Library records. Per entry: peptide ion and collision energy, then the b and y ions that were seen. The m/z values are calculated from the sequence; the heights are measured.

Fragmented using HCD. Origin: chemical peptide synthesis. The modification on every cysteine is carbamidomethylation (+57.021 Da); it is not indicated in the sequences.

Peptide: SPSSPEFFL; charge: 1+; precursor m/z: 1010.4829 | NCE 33
  185.092|61.5 <b2>
  272.124|34.1 <b3>
  279.170|38.1 <y2>
  359.156|42.3 <b4>
  426.239|31.2 <y3>
  456.209|10.4 <b5>
  585.251|39.8 <b6>
  652.334|100.0 <y5>
  732.320|17.4 <b7>
  739.366|8.6 <y6>
  879.388|9.1 <b8>

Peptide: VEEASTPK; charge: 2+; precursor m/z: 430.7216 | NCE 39
  147.113|21.7 <y1>
  229.118|20.7 <b2>
  244.166|100.0 <y2>
  345.213|7.1 <y3>
  432.245|5.0 <y4>
  503.282|12.9 <y5>
  632.325|15.8 <y6>
  761.368|12.2 <y7>

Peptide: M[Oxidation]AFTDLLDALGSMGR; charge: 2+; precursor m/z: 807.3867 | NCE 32
  175.119|84.9 <y1>
  219.080|80.4 <b2>
  232.140|23.7 <y2>
  363.181|10.6 <y3>
  366.148|47.7 <b3>
  450.213|14.5 <y4>
  467.196|7.0 <b4>
  507.234|68.2 <y5>
  582.223|13.5 <b5>
  620.318|19.8 <y6>
  691.356|100.0 <y7>
  806.383|81.0 <y8>
  808.391|46.5 <b7>
  919.467|79.4 <y9>
  1032.551|45.8 <y10>
  1147.578|52.1 <y11>
  1248.625|76.6 <y12>
  1395.694|45.2 <y13>

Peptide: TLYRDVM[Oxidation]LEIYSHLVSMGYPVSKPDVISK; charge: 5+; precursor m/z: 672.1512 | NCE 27
  147.113|29.3 <y1>
  215.139|96.3 <b2>
  234.145|25.3 <y2>
  329.692|5.3 <y6++>
  357.213|9.0 <y10+++>
  374.703|14.9 <b6++>
  378.202|4.7 <b3>
  437.256|6.4 <y8++>
  446.297|10.4 <y4>
  448.221|48.5 <b7++>
  504.763|10.2 <b8++>
  535.316|100.0 <y10++>
  561.324|6.0 <y5>
  616.848|16.1 <y11++>
  619.669|14.5 <y17+++>
  645.359|25.4 <y12++>
  649.330|24.0 <b5>
  658.377|48.9 <y6>
  703.035|40.5 <y19+++>
  707.358|7.2 <b11++>
  710.879|8.9 <y13++>
  740.729|80.1 <y20+++>
  748.399|28.7 <b6>
  754.395|37.4 <y14++>
  783.743|39.9 <y21+++>
  803.929|36.8 <y15++>
  821.438|50.7 <y22+++>
  860.471|23.7 <y16++>
  873.504|28.9 <y8>
  895.434|41.1 <b7>
  1008.518|11.1 <b8>
  1069.625|23.5 <y10>